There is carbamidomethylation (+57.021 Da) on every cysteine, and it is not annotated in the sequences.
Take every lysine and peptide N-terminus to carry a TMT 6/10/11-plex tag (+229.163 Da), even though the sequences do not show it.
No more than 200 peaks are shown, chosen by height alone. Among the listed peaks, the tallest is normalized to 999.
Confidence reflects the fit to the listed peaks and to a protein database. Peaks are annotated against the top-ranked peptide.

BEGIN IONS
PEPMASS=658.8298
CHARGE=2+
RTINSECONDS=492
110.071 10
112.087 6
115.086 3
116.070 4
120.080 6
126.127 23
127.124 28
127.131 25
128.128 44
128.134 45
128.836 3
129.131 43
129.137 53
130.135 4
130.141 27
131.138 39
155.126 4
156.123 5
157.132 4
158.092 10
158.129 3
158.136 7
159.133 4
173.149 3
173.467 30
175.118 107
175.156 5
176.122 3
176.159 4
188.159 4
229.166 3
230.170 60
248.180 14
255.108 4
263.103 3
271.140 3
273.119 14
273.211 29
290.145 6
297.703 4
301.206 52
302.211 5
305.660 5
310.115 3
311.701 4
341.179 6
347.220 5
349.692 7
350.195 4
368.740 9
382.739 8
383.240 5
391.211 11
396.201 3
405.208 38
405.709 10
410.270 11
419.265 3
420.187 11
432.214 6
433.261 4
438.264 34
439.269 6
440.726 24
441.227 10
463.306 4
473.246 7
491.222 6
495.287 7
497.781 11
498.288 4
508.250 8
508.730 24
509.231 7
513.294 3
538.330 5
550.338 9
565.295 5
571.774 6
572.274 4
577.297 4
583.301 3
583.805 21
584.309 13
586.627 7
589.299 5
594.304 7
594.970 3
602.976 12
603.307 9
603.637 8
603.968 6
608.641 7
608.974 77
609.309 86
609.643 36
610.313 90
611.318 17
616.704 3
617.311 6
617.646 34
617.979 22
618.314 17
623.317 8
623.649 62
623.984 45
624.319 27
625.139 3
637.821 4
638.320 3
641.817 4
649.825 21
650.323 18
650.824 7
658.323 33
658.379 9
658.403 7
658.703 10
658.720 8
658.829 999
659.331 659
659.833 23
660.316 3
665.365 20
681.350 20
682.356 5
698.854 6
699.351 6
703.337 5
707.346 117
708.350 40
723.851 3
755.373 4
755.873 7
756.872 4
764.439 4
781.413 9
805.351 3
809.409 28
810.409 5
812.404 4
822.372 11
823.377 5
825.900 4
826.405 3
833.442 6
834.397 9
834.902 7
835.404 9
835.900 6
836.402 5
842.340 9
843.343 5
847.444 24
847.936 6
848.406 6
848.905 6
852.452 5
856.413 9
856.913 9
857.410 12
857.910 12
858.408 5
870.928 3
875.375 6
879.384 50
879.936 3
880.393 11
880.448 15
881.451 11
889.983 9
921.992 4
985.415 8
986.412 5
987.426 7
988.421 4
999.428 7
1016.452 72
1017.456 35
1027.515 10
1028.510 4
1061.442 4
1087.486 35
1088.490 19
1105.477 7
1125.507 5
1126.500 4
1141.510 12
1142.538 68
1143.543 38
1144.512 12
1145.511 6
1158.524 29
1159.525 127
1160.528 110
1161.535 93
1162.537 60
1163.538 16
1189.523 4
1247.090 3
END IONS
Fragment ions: 175.118 = y1 +R, 290.145 = y2 +D, 508.250 = y4 +AF, 707.346 = y6 +AQ, 822.372 = y7 +D, 1016.452 = y9 +HG, 508.730 = y9^2+, 301.206 = b1 +A, 438.264 = b2 +H, 495.287 = b3 +G, 610.313 = b4 +D, 681.350 = b5 +A, 341.179 = b5^2+, 809.409 = b6 +Q, 405.208 = b6^2+, 880.448 = b7 +A, 440.726 = b7^2+, 1027.515 = b8 +F, 1142.538 = b9 +D, 571.774 = b9^2+, 158.092 = y1-17, 273.119 = y2-17, 420.187 = y3-17, 491.222 = y4-17, 805.351 = y7-17, 999.428 = y9-17, 396.201 = b6-18^2+, 432.214 = b7-17^2+, 1125.507 = b9-17, 273.211 = a1, 410.270 = a2, 781.413 = a6, 852.452 = a7, 649.825 = prec-18^2+, 658.829 = prec^2+, 263.103 = internal FD, 271.140 = internal AQA, 310.115 = internal HGD, 110.071 = imm(H), 112.087 = imm(R-17), 120.080 = imm(F), 230.170 = cleaved tag, 126.127 = tag reporter, 127.124 = tag reporter, 127.131 = tag reporter, 128.128 = tag reporter, 128.134 = tag reporter, 129.131 = tag reporter, 129.137 = tag reporter, 130.135 = tag reporter, 130.141 = tag reporter, 131.138 = tag reporter, 176.122 = y1 M+1, 302.211 = b1 M+1, 405.709 = b6^2+ M+1, 439.269 = b2 M+1, 441.227 = b7^2+ M+1, 509.231 = y9^2+ M+1, 572.274 = b9^2+ M+1, 611.318 = b4 M+1, 650.323 = prec-18^2+ M+1, 650.824 = prec-18^2+ M+2, 659.331 = prec^2+ M+1, 659.833 = prec^2+ M+2, 682.356 = b5 M+1, 708.350 = y6 M+1, 810.409 = b6 M+1, 823.377 = y7 M+1, 881.451 = b7 M+1, 1017.456 = y9 M+1, 1028.510 = b8 M+1, 1126.500 = b9-17 M+1, 1143.543 = b9 M+1
First choice: AHGDAQAFDR
Conf.: almost certain, 99%
Other candidates: nothing close
PTMs: only the fixed ones
Formula: C53[13C]4H86N17[15N]O18
Theoretical neutral mass: 1315.6472 Da
Precursor error: -1.6 ppm
Explained intensity: 66%
Backbone bonds with an ion: 9 of 9
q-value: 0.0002
From protein: Putative heat shock protein (CTHT_0022720, G0S4G4)
Location: 68-77
Organism: Chaetomium thermophilum
Precursor neutral mass: 1315.645 Da
Residues whose order the peaks leave open: none

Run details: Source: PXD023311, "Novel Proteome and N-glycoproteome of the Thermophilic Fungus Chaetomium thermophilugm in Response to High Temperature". The origin of the sample is Thermochaetoides thermophila. Digested with trypsin. Instrument: Q Exactive Plus, HCD.